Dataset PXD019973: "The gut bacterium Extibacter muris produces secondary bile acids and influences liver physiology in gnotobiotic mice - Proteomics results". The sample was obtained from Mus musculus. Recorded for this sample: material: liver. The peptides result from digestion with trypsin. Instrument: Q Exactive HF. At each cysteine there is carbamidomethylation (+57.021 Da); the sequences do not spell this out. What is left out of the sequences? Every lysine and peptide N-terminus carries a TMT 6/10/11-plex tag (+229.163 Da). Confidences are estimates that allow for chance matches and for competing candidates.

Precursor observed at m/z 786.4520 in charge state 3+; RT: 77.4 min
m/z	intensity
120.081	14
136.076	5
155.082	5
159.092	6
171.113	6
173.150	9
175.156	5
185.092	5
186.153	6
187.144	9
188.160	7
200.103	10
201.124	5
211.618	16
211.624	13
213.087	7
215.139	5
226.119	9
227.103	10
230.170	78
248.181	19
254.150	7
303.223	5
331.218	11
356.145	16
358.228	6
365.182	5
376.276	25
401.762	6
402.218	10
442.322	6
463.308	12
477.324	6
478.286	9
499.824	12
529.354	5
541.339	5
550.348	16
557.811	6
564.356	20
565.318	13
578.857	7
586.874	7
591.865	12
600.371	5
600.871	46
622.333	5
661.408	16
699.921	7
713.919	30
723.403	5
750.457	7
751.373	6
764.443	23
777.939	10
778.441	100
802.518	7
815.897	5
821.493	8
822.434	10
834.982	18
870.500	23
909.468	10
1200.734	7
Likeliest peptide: QSKPVTTPEEIAQVATIS [0.99]
Modified residues: only the fixed ones
Molecular formula: C98[13C]8H179N23[15N]2O34
Backbone bonds with an ion: 9 of 17
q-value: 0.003
From protein: 60 kDa heat shock protein, mitochondrial (Hspd1, P63038)
Location: 158-175
Protein's organism: Mus musculus
Neutral mass: 2356.334 Da
Termini: one end was not made by the enzyme
Matched peaks:
m/z 778.441: b10(2+)
m/z 230.170: whole tag
m/z 600.871: b7(2+)
m/z 713.919: b9(2+)
m/z 870.500: b12(2+)
m/z 834.982: b11(2+)
m/z 550.348: b6(2+)
m/z 356.145: int PEE
m/z 591.865: b7-H2O(2+)
m/z 499.824: b5(2+)
m/z 1200.734: b7
m/z 802.518: b3
m/z 358.228: b1
m/z 401.762: b3(2+)
m/z 541.339: b6-H2O(2+)
m/z 201.124: y2-H2O